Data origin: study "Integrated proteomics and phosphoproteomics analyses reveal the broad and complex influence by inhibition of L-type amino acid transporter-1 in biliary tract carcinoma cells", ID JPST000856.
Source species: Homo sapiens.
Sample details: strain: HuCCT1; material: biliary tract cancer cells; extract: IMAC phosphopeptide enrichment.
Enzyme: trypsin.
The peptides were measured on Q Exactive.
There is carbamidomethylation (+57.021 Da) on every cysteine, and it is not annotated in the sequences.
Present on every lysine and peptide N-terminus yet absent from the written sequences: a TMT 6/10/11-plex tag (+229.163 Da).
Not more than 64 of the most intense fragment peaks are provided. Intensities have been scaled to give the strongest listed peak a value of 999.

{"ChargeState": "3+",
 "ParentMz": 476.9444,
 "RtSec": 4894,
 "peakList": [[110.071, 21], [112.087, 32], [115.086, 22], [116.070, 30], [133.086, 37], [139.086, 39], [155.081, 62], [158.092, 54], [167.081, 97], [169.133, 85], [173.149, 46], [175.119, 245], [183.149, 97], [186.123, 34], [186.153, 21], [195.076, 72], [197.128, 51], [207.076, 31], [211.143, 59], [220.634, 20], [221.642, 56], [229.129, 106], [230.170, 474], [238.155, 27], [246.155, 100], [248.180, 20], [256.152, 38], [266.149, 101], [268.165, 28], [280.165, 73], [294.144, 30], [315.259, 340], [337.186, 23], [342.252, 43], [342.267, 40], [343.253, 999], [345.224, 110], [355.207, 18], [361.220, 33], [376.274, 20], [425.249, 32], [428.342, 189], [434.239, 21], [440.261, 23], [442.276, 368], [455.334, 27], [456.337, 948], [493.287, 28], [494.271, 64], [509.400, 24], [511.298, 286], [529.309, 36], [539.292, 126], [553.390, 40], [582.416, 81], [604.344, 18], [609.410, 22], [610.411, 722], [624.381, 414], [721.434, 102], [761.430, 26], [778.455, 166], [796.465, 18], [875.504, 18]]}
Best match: LIPGPLS[+79.9663]PVAR
Certainty: near certain
Runners-up: none close
Formula: C60[13C]4H111N15[15N]O18P
Intensity explained: 83%
Source protein: Protein PRRC2A (PRRC2A, P48634)
Residues: 1213-1223
Taxon: Homo sapiens
Precursor neutral mass: 1427.811 Da
Order taken from the database: P5-S7
Annotated peaks: 112.087 = Imm-R-NH3, 155.081 = int. PG, 158.092 = y1-NH3, 169.133 = int. PV-CO, 175.119 = y1, 183.149 = int. IP-CO, 197.128 = int. PV, 211.143 = int. IP, 221.642 = y4(2+), 229.129 = y2-NH3, 230.170 = cleaved tag, 246.155 = y2, 256.152 = y5-H3PO4(2+), 268.165 = int. IPG, 315.259 = a1, 343.253 = b1, 345.224 = y3, 361.220 = y7-H3PO4(2+), 425.249 = y4-NH3, 428.342 = a2, 442.276 = y4, 456.337 = b2, 511.298 = y5-H3PO4, 553.390 = b3, 582.416 = a4, 610.411 = b4, 624.381 = y6-H3PO4, 721.434 = y7-H3PO4, 778.455 = y8-H3PO4, 875.504 = y9-H3PO4